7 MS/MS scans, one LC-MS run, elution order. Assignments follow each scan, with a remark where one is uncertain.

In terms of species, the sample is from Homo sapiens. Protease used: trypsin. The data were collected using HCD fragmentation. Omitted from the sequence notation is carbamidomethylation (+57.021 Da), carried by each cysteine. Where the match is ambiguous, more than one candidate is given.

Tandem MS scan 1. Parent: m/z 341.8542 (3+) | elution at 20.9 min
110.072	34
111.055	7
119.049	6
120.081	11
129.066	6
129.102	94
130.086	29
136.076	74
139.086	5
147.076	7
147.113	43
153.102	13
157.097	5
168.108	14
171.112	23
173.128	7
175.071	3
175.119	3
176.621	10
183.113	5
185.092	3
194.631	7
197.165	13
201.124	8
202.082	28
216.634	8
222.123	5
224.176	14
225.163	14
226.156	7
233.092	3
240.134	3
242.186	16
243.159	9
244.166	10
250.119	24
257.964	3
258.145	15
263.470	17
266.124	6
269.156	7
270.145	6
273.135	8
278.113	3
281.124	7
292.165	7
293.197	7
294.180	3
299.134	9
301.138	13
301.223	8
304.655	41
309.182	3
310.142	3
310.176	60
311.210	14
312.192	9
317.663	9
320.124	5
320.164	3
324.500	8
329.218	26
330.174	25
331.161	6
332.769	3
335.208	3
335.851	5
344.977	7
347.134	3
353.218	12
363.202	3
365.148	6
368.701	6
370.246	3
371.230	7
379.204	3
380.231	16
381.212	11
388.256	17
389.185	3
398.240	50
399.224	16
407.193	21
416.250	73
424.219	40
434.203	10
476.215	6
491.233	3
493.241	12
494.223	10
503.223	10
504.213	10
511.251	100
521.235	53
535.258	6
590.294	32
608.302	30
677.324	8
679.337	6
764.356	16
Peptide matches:
  KLSSPSNYK - 0.99
Error: +1.1 ppm
Order taken from the database: K1-L2
Interpreted peaks: 147.113 y1+; 310.176 y2+; 424.219 y3+; 511.251 y4+; 608.302 y5+; 304.655 y5++; 242.186 b2+; 329.218 b3+; 416.250 b4+; 129.102 y1-H2O+; 130.086 y1-NH3+; 292.165 y2-H2O+; 147.076 y2-NH3++; 407.193 y3-NH3+; 493.241 y4-H2O+; 494.223 y4-NH3+; 590.294 y5-H2O+; 677.324 y6-H2O+; 764.356 y7-H2O+; 224.176 b2-H2O+; 311.210 b3-H2O+; 312.192 b3-NH3+; 398.240 b4-H2O+; 399.224 b4-NH3+; 301.223 a3+; 388.256 a4+; 335.851 precursor-H2O+++; 157.097 internal SP-CO; 173.128 internal LS-CO; 175.071 internal SS; 183.113 internal LS-H2O; 185.092 internal SP; 201.124 internal LS; 202.082 internal SN; 250.119 internal NY-CO; 278.113 internal NY; 281.124 internal PSN-H2O; 299.134 internal PSN; 347.134 internal SNY-H2O; 365.148 internal SNY; 136.076 imm(Y)

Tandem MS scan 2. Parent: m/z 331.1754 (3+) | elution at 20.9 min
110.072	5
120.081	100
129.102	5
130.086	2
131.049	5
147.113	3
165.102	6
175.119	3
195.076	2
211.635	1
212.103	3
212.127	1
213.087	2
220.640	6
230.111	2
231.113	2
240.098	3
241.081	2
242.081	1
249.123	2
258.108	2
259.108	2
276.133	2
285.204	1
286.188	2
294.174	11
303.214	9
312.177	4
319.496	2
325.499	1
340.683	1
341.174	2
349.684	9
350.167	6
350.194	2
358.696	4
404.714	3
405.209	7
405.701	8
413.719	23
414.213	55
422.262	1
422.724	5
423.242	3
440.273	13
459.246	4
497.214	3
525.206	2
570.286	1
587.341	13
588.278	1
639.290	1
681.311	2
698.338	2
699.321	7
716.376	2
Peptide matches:
  FQEFHRK - 0.99
Error: +0.8 ppm
Order taken from the database: none
Interpreted peaks: 147.113 y1+; 303.214 y2+; 440.273 y3+; 220.640 y3++; 587.341 y4+; 294.174 y4++; 358.696 y5++; 422.724 y6++; 276.133 b2+; 129.102 y1-H2O+; 130.086 y1-NH3+; 285.204 y2-H2O+; 286.188 y2-NH3+; 422.262 y3-H2O+; 423.242 y3-NH3+; 212.127 y3-NH3++; 413.719 y6-H2O++; 414.213 y6-NH3++; 259.108 b2-NH3+; 325.499 precursor-NH3+++; 240.098 internal QE-H2O; 258.108 internal QE; 110.072 imm(H); 120.081 imm(F)

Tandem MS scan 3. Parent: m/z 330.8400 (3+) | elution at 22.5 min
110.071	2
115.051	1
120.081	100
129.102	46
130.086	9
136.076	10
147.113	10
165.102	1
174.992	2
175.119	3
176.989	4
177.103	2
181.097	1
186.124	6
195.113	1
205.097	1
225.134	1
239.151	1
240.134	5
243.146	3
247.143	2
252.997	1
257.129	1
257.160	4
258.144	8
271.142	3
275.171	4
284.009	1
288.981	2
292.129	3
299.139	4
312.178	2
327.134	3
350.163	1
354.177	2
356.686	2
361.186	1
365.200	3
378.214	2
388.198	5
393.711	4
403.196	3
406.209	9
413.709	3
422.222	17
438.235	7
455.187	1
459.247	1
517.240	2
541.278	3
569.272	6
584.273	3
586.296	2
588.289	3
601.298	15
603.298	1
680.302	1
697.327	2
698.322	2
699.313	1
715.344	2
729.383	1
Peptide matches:
  FGGKYYQK - 0.99
Error: +1.1 ppm
Order taken from the database: none
Interpreted peaks: 147.113 y1+; 275.171 y2+; 438.235 y3+; 601.298 y4+; 365.200 y5++; 393.711 y6++; 422.222 y7++; 205.097 b2+; 129.102 y1-H2O+; 130.086 y1-NH3+; 257.160 y2-H2O+; 258.144 y2-NH3+; 584.273 y4-NH3+; 356.686 y5-NH3++; 413.709 y7-NH3++; 699.313 b6-NH3+; 350.163 b6-NH3++; 177.103 a2+; 115.051 internal GG; 186.124 internal GK; 243.146 internal GGK; 292.129 internal YQ; 299.139 internal YY-CO; 327.134 internal YY; 406.209 internal GGKY; 120.081 imm(F); 136.076 imm(Y)

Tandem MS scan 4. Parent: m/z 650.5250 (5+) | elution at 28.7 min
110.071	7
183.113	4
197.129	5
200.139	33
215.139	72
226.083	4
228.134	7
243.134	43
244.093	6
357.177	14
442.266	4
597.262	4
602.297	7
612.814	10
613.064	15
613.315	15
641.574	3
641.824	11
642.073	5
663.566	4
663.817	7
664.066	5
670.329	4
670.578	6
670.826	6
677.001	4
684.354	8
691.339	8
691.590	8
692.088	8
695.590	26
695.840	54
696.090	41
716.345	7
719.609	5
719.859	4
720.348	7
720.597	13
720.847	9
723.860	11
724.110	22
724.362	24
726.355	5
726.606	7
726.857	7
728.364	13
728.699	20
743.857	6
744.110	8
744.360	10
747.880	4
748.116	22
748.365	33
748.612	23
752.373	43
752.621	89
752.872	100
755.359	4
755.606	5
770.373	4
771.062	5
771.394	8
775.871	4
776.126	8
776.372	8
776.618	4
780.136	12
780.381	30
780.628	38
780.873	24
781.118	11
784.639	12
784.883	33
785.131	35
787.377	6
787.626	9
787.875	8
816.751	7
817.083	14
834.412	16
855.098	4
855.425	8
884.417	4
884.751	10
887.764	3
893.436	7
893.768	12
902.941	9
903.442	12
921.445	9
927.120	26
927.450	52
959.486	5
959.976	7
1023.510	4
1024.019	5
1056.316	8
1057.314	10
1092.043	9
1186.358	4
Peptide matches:
  LENITDDHKHQIHYHYGRFQEFHRK - 0.99
Error: +2.3 ppm
Order taken from the database: L1-E2, Y16-K25
Interpreted peaks: 684.354 y10++; 752.872 y11++; 834.412 y12++; 902.941 y13++; 959.486 y14++; 1023.510 y15++; 1092.043 y16++; 728.364 y16+++; 771.062 y17+++; 816.751 y18+++; 855.098 y19+++; 893.436 y20+++; 927.120 y21+++; 243.134 b2+; 357.177 b3+; 602.297 b10++; 744.360 y11-NH3++; 215.139 a2+; 110.071 imm(H); 728.699 y16+++ iso1; 771.394 y17+++ iso1; 817.083 y18+++ iso1; 893.768 y20+++ iso1; 903.442 y13++ iso1; 927.450 y21+++ iso1; 1024.019 y15++ iso1

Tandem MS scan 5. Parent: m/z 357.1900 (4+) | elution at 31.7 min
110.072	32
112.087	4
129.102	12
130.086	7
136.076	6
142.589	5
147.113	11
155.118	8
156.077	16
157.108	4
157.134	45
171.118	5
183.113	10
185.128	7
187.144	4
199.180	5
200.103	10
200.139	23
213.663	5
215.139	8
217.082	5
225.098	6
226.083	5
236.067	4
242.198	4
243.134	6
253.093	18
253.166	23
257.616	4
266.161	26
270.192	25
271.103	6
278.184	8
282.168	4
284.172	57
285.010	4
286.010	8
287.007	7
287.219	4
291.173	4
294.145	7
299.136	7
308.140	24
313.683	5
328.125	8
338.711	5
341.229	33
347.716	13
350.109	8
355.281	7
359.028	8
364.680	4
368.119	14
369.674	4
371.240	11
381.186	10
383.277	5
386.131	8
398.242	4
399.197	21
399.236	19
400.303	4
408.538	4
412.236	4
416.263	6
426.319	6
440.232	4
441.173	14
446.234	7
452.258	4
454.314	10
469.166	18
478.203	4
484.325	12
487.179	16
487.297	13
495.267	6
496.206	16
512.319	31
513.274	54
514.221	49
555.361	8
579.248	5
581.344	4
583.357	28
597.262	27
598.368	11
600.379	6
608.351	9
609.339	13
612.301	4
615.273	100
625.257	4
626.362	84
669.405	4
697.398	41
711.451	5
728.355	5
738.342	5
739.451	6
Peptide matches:
  ALRLEN[+0.9840]ITDDHK - 0.60
  ALRLENITDDHK at M+1 - 0.40
The extra dalton could be deamidation or an isotope peak.
Interpreted peaks (best match): 147.113 y1+; 284.172 y2+; 142.589 y2++; 399.197 y3+; 200.103 y3++; 514.221 y4+; 257.616 y4++; 615.273 y5+; 308.140 y5++; 728.355 y6+; 364.680 y6++; 185.128 b2+; 341.229 b3+; 171.118 b3++; 454.314 b4+; 583.357 b5+; 129.102 y1-H2O+; 130.086 y1-NH3+; 266.161 y2-H2O+; 381.186 y3-H2O+; 597.262 y5-H2O+; 299.136 y5-H2O++; 478.203 y8-NH3++; 612.301 y10-H2O++; 157.134 a2+; 426.319 a4+; 555.361 a5+; 368.119 internal DDH; 383.277 internal LRL; 399.236 internal RLE; 469.166 internal TDDH; 512.319 internal LRLE; 110.072 imm(H); 112.087 imm(R-NH3)

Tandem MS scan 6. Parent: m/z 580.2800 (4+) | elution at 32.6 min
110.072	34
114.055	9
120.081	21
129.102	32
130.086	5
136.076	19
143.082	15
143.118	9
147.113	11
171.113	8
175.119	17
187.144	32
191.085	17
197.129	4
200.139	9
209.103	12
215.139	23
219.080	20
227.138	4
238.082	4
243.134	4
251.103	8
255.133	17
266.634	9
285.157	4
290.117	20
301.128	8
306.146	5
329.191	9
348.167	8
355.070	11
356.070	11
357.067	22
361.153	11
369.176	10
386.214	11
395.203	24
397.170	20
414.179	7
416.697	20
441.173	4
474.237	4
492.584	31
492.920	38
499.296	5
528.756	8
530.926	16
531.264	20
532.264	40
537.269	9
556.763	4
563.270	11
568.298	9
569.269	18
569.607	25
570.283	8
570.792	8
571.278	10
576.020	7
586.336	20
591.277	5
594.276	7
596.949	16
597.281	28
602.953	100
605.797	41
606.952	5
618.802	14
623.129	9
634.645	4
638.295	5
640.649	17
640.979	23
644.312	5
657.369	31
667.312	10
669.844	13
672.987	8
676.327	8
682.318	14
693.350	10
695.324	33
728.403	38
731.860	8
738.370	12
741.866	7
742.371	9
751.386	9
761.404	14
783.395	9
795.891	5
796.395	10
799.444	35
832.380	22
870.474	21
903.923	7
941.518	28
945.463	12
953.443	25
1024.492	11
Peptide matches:
  [+42.0106]-LENITDDHKHQIHYHYGR - 0.90
Error: -3.4 ppm
Order taken from the database: L1-N3, Y16-G17
Interpreted peaks: 175.119 y1+; 395.203 y3+; 532.264 y4+; 266.634 y4++; 695.324 y5+; 348.167 y5++; 832.380 y6+; 416.697 y6++; 945.463 y7+; 537.269 y8++; 605.797 y9++; 669.844 y10++; 738.370 y11++; 492.584 y11+++; 795.891 y12++; 530.926 y12+++; 569.269 y13+++; 903.923 y14++; 602.953 y14+++; 640.649 y15+++; 528.756 y8-NH3++; 597.281 y9-NH3++; 953.443 b15-H2O++; 576.020 precursor-NH3++++; 110.072 imm(H); 136.076 imm(Y); 492.920 y11+++ iso1; 531.264 y12+++ iso1; 569.607 y13+++ iso1; 640.979 y15+++ iso1

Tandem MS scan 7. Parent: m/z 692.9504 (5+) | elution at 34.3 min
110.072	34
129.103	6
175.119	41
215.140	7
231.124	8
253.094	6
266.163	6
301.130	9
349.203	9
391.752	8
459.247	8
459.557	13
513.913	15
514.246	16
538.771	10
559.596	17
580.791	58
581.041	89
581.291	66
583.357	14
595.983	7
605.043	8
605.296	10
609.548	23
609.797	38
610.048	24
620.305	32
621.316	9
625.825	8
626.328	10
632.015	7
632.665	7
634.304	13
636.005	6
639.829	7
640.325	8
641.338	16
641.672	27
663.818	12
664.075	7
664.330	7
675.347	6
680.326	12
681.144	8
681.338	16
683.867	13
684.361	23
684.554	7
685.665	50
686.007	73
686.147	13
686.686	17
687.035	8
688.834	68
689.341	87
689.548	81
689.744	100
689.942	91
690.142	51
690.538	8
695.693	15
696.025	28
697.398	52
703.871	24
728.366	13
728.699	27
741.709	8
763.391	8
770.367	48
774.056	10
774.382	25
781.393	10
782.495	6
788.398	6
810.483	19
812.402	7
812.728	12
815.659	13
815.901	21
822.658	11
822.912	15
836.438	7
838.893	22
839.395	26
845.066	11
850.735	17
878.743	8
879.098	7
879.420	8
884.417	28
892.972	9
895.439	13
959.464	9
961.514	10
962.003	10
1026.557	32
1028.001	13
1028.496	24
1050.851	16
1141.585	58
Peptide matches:
  ALRLENITDDHKHQIHYHYGRFQEFHR - 0.99
Error: +2.0 ppm
Order taken from the database: A1-E5, G20-E24, F25-H26
Interpreted peaks: 175.119 y1+; 459.247 y3+; 538.771 y8++; 620.305 y9++; 688.834 y10++; 459.557 y10+++; 770.367 y11++; 513.913 y11+++; 838.893 y12++; 559.596 y12+++; 895.439 y13++; 959.464 y14++; 1028.001 y15++; 685.665 y15+++; 728.366 y16+++; 774.056 y17+++; 812.402 y18+++; 850.735 y19+++; 884.417 y20+++; 583.357 b5+; 697.398 b6+; 349.203 b6++; 810.483 b7+; 1026.557 b9+; 1141.585 b10+; 639.829 b11++; 703.871 b12++; 836.438 b14++; 892.972 b15++; 641.338 b16+++; 695.693 b17+++; 680.326 y10-NH3++; 763.391 b13-H2O++; 689.341 precursor-H2O^5; 689.548 precursor-NH3^5; 215.140 internal IT; 253.094 internal DH; 266.163 internal HK; 301.130 internal HY; 110.072 imm(H); 514.246 y11+++ iso1; 640.325 b11++ iso1; 641.672 b16+++ iso1; 689.744 precursor-NH3^5 iso1; 689.942 precursor-NH3^5 iso2; 690.142 precursor-NH3^5 iso3; 696.025 b17+++ iso1; 728.699 y16+++ iso1; 839.395 y12++ iso1; 1028.496 y15++ iso1